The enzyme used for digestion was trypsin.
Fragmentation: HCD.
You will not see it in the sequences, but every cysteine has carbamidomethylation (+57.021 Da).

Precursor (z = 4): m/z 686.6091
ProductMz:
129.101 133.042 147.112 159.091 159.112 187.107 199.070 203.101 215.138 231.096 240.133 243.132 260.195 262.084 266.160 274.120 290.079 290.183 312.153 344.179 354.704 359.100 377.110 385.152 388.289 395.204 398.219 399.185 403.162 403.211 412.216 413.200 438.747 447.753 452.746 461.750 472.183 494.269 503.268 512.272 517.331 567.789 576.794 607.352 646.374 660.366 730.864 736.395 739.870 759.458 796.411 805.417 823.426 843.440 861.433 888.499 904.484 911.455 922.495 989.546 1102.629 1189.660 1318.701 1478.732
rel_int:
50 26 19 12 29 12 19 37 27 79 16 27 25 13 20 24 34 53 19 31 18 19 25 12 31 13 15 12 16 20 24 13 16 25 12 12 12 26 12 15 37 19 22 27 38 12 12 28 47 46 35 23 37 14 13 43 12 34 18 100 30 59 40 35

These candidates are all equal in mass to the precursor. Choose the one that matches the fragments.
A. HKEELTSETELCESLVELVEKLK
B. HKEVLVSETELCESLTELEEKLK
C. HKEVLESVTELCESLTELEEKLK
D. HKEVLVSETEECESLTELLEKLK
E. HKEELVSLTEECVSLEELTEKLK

Best fit: C
b and y ions matched: 6 for A, 23 for B, 26 for C, 14 for D and 12 for E.

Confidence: 0.99
Explained peaks: y1 (147.112) | y2 (260.195) | y3 (388.289) | y4 (517.331) | y5 (646.374) | y6 (759.458) | y7 (888.499) | y8 (989.546) | y9 (1102.629) | y10 (1189.660) | y11 (1318.701) | y12 (1478.732) | y12^2 (739.870) | y13^2 (796.411) | y15^2 (911.455) | b2 (266.160) | b3 (395.204) | b4 (494.269) | b5 (607.352) | b6 (736.395) | b7 (823.426) | b7^2 (412.216) | b8 (922.495) | b8^2 (461.750) | b9^2 (512.272) | b10^2 (576.794) | y1-H2O (129.101) | y12-H2O^2 (730.864) | b7-H2O (805.417) | b7-H2O^2 (403.211) | b8-H2O (904.484) | b8-H2O^2 (452.746) | b9-H2O^2 (503.268) | b10-H2O^2 (567.789) | internal SV-CO (159.112) | internal SV (187.107) | internal TE-CO (203.101) | internal LT (215.138) | internal TE (231.096) | internal LE (243.132) | internal CE-CO (262.084) | internal LC (274.120) | internal CE (290.079) | internal TEL (344.179) | internal CES-H2O (359.100) | internal CES (377.110) | internal ELC-H2O (385.152) | internal ELC (403.162) | immonium C(cam) (133.042)